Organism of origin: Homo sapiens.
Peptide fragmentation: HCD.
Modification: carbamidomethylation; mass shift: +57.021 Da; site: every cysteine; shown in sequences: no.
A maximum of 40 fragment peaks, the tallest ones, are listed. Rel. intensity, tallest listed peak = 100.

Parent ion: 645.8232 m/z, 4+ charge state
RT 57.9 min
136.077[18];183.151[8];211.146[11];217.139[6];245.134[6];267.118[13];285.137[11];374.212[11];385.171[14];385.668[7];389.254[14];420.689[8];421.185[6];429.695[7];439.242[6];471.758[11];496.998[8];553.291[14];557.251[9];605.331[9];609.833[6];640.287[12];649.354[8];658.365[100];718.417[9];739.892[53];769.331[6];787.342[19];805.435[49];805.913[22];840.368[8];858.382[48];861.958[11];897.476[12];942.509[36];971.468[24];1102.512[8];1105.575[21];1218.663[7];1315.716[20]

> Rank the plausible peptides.
FHSANTEALMYPLYHSLTDLTR
Conf.: almost certain

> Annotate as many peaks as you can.
136.077 Y immonium, 183.151 PL-CO internal, 211.146 PL internal, 217.139 LM-CO internal, 245.134 LM internal, 285.137 b2, 374.212 YPL internal, 385.171 b7-H2O 2+, 389.254 y3, 420.689 b8-H2O 2+, 421.185 b8-NH3 2+, 429.695 b8 2+, 439.242 y11 3+, 471.758 y8 2+, 553.291 y9 2+, 557.251 b5, 605.331 y5, 609.833 y10 2+, 640.287 b6-H2O, 649.354 y11-H2O 2+, 658.365 y11 2+, 718.417 y6, 739.892 y12 2+, 769.331 b7-H2O, 787.342 b7, 840.368 b8-H2O, 858.382 b8, 861.958 y14 2+, 897.476 y15 2+, 942.509 y8, 971.468 b9, 1102.512 b10, 1105.575 y9, 1218.663 y10, 1315.716 y11

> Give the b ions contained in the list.
b2, b5, b7, b8, b9 and b10.